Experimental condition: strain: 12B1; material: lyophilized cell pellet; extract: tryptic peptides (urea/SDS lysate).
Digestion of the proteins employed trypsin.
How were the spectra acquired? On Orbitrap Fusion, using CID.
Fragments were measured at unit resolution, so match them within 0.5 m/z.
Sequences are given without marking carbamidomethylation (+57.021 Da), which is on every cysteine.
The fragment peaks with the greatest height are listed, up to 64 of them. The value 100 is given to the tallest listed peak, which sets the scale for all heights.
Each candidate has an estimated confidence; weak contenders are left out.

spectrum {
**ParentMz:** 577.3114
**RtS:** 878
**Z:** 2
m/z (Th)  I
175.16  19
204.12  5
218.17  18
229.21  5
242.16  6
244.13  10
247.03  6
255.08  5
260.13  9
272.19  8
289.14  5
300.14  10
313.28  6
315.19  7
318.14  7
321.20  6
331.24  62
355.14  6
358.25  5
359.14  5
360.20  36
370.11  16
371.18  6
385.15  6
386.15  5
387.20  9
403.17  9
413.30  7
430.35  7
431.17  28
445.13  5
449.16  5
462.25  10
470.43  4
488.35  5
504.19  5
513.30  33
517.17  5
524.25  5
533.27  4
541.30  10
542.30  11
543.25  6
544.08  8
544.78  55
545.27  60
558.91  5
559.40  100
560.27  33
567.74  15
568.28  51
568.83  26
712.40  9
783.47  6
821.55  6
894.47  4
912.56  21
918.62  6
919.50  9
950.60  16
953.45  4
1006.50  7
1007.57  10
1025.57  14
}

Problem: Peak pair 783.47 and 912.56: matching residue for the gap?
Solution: Gap of 129.09 observed, consistent with residue mass 129.04 for glutamate (E).

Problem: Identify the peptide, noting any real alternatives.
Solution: KIEAHLEEGK
Confidence in the match: 99%
Lower-ranked matches: none found

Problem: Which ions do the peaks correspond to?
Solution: 204.12 (y2); 242.16 (b2); 315.19 (y3-H2O); 462.25 (y4); 513.30 (y9++); 568.28 (precursor-H2O++); 712.40 (y6); 783.47 (y7); 821.55 (b7); 894.47 (y8-H2O); 912.56 (y8); 950.60 (b8); 1007.57 (b9); 1025.57 (y9)

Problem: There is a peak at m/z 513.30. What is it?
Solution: m/z 513.30: y9++, the last 9 residues (IEAHLEEGK), charge 2+.

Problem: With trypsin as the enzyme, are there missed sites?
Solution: Missed after K1; count 1.

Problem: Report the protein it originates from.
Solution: Obg-like ATPase 1 (AB1Y20_012637, A0AB34IKV2), residues 192 to 201.

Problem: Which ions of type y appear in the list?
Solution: y2, y4, y6, y7, y8 and y9.